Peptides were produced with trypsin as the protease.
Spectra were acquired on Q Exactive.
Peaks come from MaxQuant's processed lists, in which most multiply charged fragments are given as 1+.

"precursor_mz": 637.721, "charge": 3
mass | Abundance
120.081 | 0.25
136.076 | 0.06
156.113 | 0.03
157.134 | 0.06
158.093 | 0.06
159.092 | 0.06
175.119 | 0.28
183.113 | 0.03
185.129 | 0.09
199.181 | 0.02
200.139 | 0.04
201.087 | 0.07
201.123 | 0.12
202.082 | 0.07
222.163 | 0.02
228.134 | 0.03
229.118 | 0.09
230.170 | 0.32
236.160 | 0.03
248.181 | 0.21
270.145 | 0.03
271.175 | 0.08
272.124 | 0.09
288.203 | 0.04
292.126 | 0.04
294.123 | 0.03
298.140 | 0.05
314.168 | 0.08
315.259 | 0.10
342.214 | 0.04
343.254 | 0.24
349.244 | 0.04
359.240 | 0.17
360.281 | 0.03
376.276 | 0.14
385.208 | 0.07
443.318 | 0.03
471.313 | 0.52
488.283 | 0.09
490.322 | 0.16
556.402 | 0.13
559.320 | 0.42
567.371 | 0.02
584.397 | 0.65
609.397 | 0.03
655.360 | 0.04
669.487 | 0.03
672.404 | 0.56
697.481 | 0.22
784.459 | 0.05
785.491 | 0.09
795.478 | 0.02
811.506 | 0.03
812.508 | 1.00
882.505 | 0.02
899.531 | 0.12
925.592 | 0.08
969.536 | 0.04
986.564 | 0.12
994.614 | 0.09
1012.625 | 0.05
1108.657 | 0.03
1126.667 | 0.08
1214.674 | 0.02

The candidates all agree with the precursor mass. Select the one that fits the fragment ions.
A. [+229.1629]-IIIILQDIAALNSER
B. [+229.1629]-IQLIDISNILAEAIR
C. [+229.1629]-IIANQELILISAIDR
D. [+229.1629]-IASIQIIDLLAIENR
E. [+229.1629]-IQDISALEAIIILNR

[+229.1629]-IQLIDISNILAEAIR, candidate B.

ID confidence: secure, 99%
Peak labels:
157.13: int LA-CO
158.09: y1-NH3
175.12: y1
183.11: int IS-H2O
185.13: int LA
200.14: int NI-CO
201.09: int AE
201.12: int IS
202.08: int SN
228.13: int NI
229.12: int ID
230.17: whole tag
271.18: y2-NH3
272.12: int AEA
288.20: y2
315.26: a1
342.21: y3-NH3
343.25: b1
359.24: y3
385.21: int LAEA
443.32: a2
471.31: b2
488.28: y4
556.40: a3
559.32: y5
567.37: b3-NH3
584.40: b3
669.49: a4
672.40: y6
697.48: b4
785.49: y7
795.48: b5-NH3
812.51: b5
882.51: y8-NH3
899.53: y8
925.59: b6
969.54: y9-NH3
986.56: y9
994.61: b7-H2O
1012.63: b7
1108.66: b8-H2O
1126.67: b8
1214.67: y11